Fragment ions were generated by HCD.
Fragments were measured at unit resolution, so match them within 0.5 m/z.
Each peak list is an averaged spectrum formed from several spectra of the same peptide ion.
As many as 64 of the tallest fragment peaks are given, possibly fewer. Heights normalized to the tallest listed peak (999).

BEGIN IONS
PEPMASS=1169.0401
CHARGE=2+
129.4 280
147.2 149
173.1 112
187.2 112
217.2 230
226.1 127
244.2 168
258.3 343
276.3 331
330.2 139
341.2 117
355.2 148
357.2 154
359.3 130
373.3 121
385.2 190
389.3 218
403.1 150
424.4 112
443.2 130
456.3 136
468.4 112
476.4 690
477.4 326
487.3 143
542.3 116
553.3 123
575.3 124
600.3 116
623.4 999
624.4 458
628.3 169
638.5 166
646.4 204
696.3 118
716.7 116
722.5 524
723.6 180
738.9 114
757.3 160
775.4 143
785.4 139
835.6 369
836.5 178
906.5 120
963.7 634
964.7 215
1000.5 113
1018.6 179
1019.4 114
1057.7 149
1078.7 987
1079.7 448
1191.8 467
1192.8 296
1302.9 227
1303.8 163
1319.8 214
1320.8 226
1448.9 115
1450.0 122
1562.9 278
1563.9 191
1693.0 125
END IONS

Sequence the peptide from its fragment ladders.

A neutral mass of 2336.066 Da follows from the precursor at m/z 1169.0401 with charge 2+.

y fragments, read from the C-terminus, starting with one water and one proton (19.018):
y1 147.2: +128.2 = K/Q
y2 276.3: +129.1 = E
y3 389.3: +113.0 = L/I
y4 476.4: +87.1 = S
y5 623.4: +147.0 = F
y6 722.5: +99.1 = V
y7 835.6: +113.1 = L/I
y8 906.5: +70.9 = A
y9 963.7: +57.2 = G
y10 1078.7: +115.0 = D
y11 1191.8: +113.1 = L/I
y12 1319.8: +128.0 = K/Q
y13 1448.9: +129.1 = E
y14 1562.9: +114.0 = N
Subtracting the last y ion from MH+: 774.2 = a gap (residues unknown)

We read the b series from the N-terminus, starting from a proton (1.007):
b2 217.2: +216.2 = a gap that fits C + L/I, or D + T, or E + S (order open)
b ion 403.1: +185.9 = a gap that fits W, or A + D, or E + G, or S + V (order open)
b ion 646.4: +243.3 = a gap that fits D + K/Q, or E + N, or G + W, or R + S (order open)
b ion 775.4: +129.0 = E
b ion 1018.6: +243.2 = a gap that fits D + K/Q, or E + N, or G + W, or R + S (order open)

Reading, N- to C-terminus: <gap 216.2><gap 185.9><gap 243.3>ENE(K/Q)LDGALVFSLE(K/Q) (unresolved stretches are given as masses). Leu and Ile weigh the same, so both are written L.

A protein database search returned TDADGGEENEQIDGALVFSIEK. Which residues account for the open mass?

- TD: calculated 216.075, observed 216.2
- AD: calculated 186.064, observed 185.9
- GGE: calculated 243.086, observed 243.3
The whole peptide comes to 2336.066 Da, against 2336.066 measured.

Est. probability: 0.99
Fragment ions:
* 147.2 = y1
* 217.2 = b2
* 258.3 = y2-H2O
* 276.3 = y2
* 385.2 = b4-H2O
* 389.3 = y3
* 403.1 = b4
* 443.2 = b5-NH3
* 476.4 = y4
* 623.4 = y5
* 624.4 = y5 isotope
* 628.3 = b7-H2O
* 646.4 = b7
* 722.5 = y6
* 723.6 = y6 isotope
* 757.3 = b8-H2O
* 775.4 = b8
* 835.6 = y7
* 836.5 = y7 isotope
* 906.5 = y8
* 963.7 = y9
* 964.7 = y9 isotope
* 1000.5 = b10-H2O
* 1018.6 = b10
* 1019.4 = b10 isotope
* 1078.7 = y10
* 1079.7 = y10 isotope
* 1191.8 = y11
* 1192.8 = y11 isotope
* 1302.9 = y12-NH3
* 1303.8 = y12-NH3 isotope
* 1319.8 = y12
* 1448.9 = y13
* 1450.0 = y13 isotope
* 1562.9 = y14
* 1563.9 = y14 isotope